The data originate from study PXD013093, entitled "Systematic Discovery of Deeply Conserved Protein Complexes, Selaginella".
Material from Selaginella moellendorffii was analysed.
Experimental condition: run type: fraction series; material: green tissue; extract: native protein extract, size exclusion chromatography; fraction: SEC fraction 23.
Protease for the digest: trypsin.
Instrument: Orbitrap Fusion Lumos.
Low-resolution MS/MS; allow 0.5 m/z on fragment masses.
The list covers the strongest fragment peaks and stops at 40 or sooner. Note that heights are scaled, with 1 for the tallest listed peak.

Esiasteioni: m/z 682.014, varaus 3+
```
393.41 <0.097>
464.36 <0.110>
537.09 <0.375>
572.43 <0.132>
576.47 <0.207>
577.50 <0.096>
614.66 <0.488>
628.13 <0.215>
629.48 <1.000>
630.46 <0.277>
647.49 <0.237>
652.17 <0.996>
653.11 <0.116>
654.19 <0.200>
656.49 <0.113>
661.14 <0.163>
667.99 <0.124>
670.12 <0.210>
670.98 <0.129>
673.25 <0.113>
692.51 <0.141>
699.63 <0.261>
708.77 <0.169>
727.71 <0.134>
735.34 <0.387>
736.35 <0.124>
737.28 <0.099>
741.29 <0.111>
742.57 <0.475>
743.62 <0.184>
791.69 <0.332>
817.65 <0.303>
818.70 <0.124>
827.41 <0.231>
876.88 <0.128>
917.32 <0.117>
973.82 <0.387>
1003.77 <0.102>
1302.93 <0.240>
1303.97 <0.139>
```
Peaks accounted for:
572.43 → y5
629.48 → y6 +G
742.57 → y7 +L
464.36 → y9^2 +NA
614.66 → y11^2 +WN
735.34 → y14^2 +AGL
791.69 → y15^2 +L
827.41 → y16^2 +A
576.47 → b5
647.49 → b6 +A
817.65 → b8 +GL
1003.77 → b9 +W
1302.93 → b12 +NNA
652.17 → b12^2
708.77 → b13^2 +L
699.63 → y13^2 or b13-18^2
577.50 → b5 iso1
630.46 → y6 iso1
743.62 → y7 iso1
818.70 → b8 iso1
1303.97 → b12 iso1
Best candidate: YLDALAGLWNNALGGNEPR (0.99)
Modified residues: none; Calculated mass: 2043.0174 Da; Share of listed intensity explained: 68%; Bonds covered: 10 of 18; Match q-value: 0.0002; Neutral mass: 2043.020 Da; Order not fixed by the main ion series: Y1-D3, G7-L8, N11-A12, G15-R19